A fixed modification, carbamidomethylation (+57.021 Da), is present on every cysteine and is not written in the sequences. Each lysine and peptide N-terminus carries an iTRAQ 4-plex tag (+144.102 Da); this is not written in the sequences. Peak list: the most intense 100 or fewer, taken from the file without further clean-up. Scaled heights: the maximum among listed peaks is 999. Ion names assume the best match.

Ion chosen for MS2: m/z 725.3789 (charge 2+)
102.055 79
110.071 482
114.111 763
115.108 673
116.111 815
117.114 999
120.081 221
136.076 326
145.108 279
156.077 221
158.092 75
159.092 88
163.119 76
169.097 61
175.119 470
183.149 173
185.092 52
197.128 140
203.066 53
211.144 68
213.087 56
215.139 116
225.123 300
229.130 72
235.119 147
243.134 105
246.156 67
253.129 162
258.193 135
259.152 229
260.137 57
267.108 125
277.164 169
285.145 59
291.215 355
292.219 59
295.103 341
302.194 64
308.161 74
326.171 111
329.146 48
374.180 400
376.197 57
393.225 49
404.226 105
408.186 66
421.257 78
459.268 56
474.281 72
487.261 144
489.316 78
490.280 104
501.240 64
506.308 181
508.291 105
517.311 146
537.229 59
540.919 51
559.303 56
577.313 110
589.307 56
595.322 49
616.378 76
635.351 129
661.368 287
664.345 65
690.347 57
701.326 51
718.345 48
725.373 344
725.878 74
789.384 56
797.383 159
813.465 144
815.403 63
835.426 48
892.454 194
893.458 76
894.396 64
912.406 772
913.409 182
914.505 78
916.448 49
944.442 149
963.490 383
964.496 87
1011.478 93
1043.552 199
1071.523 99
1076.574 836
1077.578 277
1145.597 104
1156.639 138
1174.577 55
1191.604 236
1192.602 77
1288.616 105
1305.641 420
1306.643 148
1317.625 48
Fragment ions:
175.119  y1 +R
246.156  y2 +A
393.225  y3 +F
506.308  y4 +L
635.351  y5 +E
835.426  y7 +AE
892.454  y8 +G
963.490  y9 +A
1076.574  y10 +L
1191.604  y11 +N[+0.9840]
259.152  b1 +N
374.180  b2 +N[+0.9840]
487.261  b3 +L
815.403  b7
944.442  b8 +E
158.092  y1-NH3
229.130  y2-NH3
376.197  y3-NH3
1174.577  y11-NH3
459.268  a3
916.448  a8
725.373  prec++
329.146  AGAE internal
102.055  E immonium
120.081  F immonium
145.108  cleaved tag
114.111  tag reporter
115.108  tag reporter
116.111  tag reporter
117.114  tag reporter
725.878  prec++ M+1
893.458  y8 M+1
964.496  y9 M+1
1077.578  y10 M+1
1192.602  y11 M+1
Best match: NN[+0.9840]LAGAEELFAR [confident]
Calculated monoisotopic mass: 1448.7381 Da; Bonds covered: 10 of 11; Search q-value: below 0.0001; Observed mass: 1448.743 Da; Residues the ladder does not order: A6-E7

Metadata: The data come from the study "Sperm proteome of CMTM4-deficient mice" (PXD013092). The sample analysed here came from Mus musculus. The sample: material: sperm; itraq mix: Cmtm4 knockout and wild type. The sample was digested using trypsin. The peptides were measured on Q Exactive.